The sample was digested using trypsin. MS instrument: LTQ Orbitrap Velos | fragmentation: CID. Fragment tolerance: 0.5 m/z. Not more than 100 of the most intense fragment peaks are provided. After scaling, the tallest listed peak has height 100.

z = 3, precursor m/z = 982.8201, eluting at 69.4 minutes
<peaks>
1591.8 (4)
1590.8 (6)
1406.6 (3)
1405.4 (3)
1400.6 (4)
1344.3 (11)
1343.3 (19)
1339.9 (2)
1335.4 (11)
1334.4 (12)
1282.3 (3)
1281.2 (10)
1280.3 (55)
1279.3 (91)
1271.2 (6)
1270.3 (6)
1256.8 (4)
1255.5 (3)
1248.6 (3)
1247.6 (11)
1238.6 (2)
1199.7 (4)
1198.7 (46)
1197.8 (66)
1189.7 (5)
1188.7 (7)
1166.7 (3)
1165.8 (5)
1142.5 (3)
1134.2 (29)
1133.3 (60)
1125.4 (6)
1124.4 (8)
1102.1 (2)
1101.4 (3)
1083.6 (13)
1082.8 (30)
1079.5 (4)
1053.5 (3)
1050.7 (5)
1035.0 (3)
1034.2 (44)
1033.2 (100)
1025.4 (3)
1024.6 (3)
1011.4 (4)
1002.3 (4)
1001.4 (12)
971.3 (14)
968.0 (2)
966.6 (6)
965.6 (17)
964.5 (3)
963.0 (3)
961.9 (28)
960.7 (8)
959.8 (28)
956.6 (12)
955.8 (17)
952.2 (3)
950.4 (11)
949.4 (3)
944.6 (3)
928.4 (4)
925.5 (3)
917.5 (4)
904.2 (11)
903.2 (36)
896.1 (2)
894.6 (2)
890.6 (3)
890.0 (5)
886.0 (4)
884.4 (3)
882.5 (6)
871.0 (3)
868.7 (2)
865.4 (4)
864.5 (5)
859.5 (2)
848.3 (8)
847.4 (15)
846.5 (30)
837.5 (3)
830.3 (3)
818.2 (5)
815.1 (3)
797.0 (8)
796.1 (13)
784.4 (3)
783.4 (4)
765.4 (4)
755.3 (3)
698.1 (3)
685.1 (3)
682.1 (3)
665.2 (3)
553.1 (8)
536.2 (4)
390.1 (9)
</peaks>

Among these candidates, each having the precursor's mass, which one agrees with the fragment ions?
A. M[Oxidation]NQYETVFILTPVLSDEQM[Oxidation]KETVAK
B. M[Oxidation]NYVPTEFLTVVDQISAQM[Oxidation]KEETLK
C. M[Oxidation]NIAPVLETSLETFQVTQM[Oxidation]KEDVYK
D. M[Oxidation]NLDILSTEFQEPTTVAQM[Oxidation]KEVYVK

Answer: A (M[Oxidation]NQYETVFILTPVLSDEQM[Oxidation]KETVAK).

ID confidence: 98%
Assignments: [(390.1, "b3"), (536.2, "b4-NH3"), (553.1, "b4"), (665.2, "b5-NH3"), (682.1, "b5"), (698.1, "y12²⁺"), (765.4, "b6-H2O"), (783.4, "b6"), (796.1, "y14²⁺"), (846.5, "y15²⁺"), (882.5, "b7"), (903.2, "y16²⁺"), (950.4, "y8"), (959.8, "y17²⁺"), (1001.4, "a8"), (1011.4, "b8-H2O"), (1033.2, "y18²⁺"), (1079.5, "y9"), (1082.8, "y19²⁺"), (1124.4, "b9-H2O or y20-H2O²⁺"), (1133.3, "y20²⁺"), (1142.5, "b9"), (1197.8, "y21²⁺"), (1238.6, "b10-NH3"), (1255.5, "b10"), (1279.3, "y22²⁺"), (1334.4, "y23-H2O²⁺"), (1343.3, "y23²⁺"), (1590.8, "y14"), (1591.8, "y14 isotope")]